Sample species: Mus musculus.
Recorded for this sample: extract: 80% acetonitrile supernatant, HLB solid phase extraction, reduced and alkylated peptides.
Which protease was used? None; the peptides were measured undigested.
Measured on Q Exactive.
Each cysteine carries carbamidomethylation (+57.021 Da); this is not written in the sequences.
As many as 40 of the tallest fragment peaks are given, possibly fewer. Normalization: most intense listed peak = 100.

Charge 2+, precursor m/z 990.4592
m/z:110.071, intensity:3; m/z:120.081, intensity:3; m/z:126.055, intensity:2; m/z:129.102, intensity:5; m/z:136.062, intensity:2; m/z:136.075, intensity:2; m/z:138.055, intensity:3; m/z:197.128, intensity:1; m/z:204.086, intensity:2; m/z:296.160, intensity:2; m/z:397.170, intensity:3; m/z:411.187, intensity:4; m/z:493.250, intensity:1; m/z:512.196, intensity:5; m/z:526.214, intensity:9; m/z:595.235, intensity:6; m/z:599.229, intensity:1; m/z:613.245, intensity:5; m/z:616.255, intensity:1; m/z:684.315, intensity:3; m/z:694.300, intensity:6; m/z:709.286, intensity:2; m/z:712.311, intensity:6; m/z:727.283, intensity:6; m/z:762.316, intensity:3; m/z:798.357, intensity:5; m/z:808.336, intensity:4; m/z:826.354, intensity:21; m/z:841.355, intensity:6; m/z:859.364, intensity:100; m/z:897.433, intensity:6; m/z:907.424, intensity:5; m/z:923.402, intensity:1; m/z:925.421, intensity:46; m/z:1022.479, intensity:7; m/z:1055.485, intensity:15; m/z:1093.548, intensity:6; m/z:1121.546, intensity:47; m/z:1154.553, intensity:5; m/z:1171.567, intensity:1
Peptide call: PPSDDSQVVPVPPTDDSVE, almost certain
Precursor error: +1.6 ppm; Bond coverage: 9 of 18; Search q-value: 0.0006; Residues whose order the peaks leave open: P1-D4, P13-E19
Identified fragments:
197.128 → int. VP
296.160 → int. PPT
397.170 → b4
411.187 → int. PPTD
512.196 → b5
526.214 → int. PPTDD
599.229 → b6
613.245 → int. PPTDDS
727.283 → b7
762.316 → y7
798.357 → a8
808.336 → b8-H2O
826.354 → b8
841.355 → y8-H2O
859.364 → y8
897.433 → a9
925.421 → b9
1022.479 → b10
1055.485 → y10
1093.548 → a11
1121.546 → b11
1154.553 → y11